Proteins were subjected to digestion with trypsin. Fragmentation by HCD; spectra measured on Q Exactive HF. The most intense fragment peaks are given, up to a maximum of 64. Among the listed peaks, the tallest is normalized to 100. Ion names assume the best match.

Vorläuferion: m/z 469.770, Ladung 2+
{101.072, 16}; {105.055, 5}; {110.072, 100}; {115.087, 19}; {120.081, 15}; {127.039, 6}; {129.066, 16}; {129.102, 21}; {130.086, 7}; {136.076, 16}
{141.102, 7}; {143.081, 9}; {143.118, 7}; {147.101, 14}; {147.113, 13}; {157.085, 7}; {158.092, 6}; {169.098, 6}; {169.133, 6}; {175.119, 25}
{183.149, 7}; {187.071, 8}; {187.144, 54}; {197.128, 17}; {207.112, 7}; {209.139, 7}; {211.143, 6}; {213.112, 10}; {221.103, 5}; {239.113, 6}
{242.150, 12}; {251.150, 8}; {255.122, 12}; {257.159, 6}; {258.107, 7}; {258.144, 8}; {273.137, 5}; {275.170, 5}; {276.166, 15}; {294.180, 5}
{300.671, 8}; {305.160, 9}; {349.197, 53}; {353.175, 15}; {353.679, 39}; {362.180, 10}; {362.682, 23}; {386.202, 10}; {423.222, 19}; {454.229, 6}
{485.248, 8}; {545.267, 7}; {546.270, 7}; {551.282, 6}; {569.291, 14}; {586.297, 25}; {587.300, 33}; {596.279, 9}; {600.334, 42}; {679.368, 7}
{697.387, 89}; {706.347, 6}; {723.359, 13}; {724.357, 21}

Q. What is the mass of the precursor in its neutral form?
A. Neutral mass = 2 × (m/z − 1.00728) = 937.525 Da.

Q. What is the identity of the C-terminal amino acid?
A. Lysine (K).

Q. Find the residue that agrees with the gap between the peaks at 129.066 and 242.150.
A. gap=113.084; residue=leucine or isoleucine (L/I); residue mass=113.084

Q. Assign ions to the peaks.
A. 101.072 -> a_2, 129.066 -> b_2, 129.102 -> y_1-H2O, 130.086 -> y_1-NH3, 147.113 -> y_1, 242.150 -> b_3, 257.159 -> y_2-H2O, 258.144 -> y_2-NH3, 275.170 -> y_2, 294.180 -> int. PPV, 300.671 -> y_5 2+, 349.197 -> y_6 2+, 386.202 -> y_3-H2O, 423.222 -> int. PPVE, 454.229 -> int. PVEQ, 551.282 -> int. PPVEQ, 600.334 -> y_5, 697.387 -> y_6

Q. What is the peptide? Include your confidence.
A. GALPPVEQK
Certainty: near certain, 98%

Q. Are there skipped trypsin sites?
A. No missed sites.

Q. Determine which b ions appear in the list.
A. b2 and b3.

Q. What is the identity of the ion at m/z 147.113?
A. The ion y_1 accounts for m/z 147.113: the last residue (K), charge 1+.

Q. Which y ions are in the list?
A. y1, y2, y5 and y6.